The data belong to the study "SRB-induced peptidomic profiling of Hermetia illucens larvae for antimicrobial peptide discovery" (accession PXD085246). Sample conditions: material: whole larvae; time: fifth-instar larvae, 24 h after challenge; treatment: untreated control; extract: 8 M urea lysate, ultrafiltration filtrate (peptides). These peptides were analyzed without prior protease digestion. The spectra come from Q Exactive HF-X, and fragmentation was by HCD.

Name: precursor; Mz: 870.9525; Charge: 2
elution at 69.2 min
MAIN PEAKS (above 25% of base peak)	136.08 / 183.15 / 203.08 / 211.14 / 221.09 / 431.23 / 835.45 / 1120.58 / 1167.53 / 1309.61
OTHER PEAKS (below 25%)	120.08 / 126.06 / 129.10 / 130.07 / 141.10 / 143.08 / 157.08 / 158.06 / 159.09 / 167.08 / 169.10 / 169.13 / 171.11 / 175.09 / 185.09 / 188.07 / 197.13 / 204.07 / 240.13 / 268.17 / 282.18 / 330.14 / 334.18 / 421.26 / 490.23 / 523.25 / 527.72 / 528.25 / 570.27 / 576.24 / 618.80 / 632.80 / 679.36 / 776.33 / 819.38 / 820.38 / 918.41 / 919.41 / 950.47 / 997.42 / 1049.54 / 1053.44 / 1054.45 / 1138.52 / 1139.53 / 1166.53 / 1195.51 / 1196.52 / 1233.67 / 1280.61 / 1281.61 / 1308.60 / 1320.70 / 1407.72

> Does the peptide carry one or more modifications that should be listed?
Modifications to report: none.

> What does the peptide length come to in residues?
The peptide is 16 residues long.

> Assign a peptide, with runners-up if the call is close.
#1 LGYSSIAVDGVRPPFY	near certain, 99%

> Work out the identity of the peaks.
136.08 -> imm. Y | 1120.58 -> y_10 | 835.45 -> y_7 | 334.18 -> b_3 | 523.25 -> y_4 | 950.47 -> y_8 | 1049.54 -> y_9 | 679.36 -> y_5 | 1233.67 -> y_11 | 1320.70 -> y_12 | 120.08 -> imm. F | 490.23 -> b_5-H2O | 1407.72 -> y_13 | 171.11 -> b_2

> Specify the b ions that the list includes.
b2 and b3.